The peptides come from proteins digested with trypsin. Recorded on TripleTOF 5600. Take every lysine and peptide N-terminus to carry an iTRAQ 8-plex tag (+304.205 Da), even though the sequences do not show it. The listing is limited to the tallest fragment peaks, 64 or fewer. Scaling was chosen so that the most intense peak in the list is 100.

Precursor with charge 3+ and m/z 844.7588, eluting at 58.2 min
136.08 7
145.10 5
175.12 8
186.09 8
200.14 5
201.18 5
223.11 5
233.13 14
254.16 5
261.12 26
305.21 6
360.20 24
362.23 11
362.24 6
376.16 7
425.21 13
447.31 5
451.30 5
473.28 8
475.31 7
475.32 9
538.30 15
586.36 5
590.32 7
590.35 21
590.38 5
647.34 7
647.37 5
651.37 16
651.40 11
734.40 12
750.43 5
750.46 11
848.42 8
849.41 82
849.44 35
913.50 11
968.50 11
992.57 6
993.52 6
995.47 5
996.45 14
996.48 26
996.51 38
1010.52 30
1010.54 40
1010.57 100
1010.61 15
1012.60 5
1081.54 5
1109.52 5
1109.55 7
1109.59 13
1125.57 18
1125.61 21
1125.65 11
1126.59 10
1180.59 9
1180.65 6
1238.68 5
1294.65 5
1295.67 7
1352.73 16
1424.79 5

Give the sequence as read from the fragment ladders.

A precursor at m/z 844.7588 with charge 3+ means a neutral mass of 2531.255 Da.

y ladder (C-terminus first), start = water + proton (19.018):
y1 175.12: +156.10 = R
y3 425.21: +250.09 = a gap, perhaps C + F, or S + Y
y4 538.30: +113.09 = L/I
y5 651.37: +113.07 = L/I
y6 750.46: +99.09 = V
y8 1010.57: +260.11 = a gap, perhaps L/I + M(+15.99), or P + Y
y9 1125.61: +115.04 = D
y10 1238.68: +113.07 = L/I
y11 1352.73: +114.05 = N
Going from the last y ion to the whole peptide (MH+): 1179.53 = unidentified residues

We read the b series from the N-terminus, starting from a proton (1.007):
b1 362.23: +361.22 = G with the terminal +304.21
b2 475.32: +113.09 = L/I
b3 590.35: +115.03 = D
b4 647.37: +57.02 = G
b5 734.40: +87.03 = S
b6 849.41: +115.01 = D
b 1294.65: +445.24 = unidentified residues

Between the cleavages of b 849.41 and y 1352.73, by the precursor mass: 331.13 = unidentified residues

Together the steps give GLDGSD[331.13]NLD[260.11]VLL[250.09]R, with each open stretch written as its mass. L stands for leucine or isoleucine, which have the same mass.

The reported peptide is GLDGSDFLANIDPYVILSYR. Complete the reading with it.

- FLA: calculated 331.190, observed 331.13
- PY: calculated 260.116, observed 260.11
- SY: calculated 250.095, observed 250.09
Its calculated mass is 2531.321 Da, and the precursor gives 2531.255.

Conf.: 0.99
Labelled peaks: 175.12 -> y1, 425.21 -> y3, 538.30 -> y4, 651.37 -> y5, 750.46 -> y6, 1010.57 -> y8, 1125.61 -> y9, 1238.68 -> y10, 1352.73 -> y11, 362.23 -> b1, 475.32 -> b2, 590.35 -> b3, 647.37 -> b4, 734.40 -> b5, 849.41 -> b6, 996.51 -> b7, 1109.59 -> b8, 1294.65 -> b10, 992.57 -> y8-H2O, 968.50 -> a7, 186.09 -> internal-AN, 261.12 -> internal-PY, 360.20 -> internal-PYV, 586.36 -> internal-PYVIL, 136.08 -> immonium Y, 305.21 -> intact tag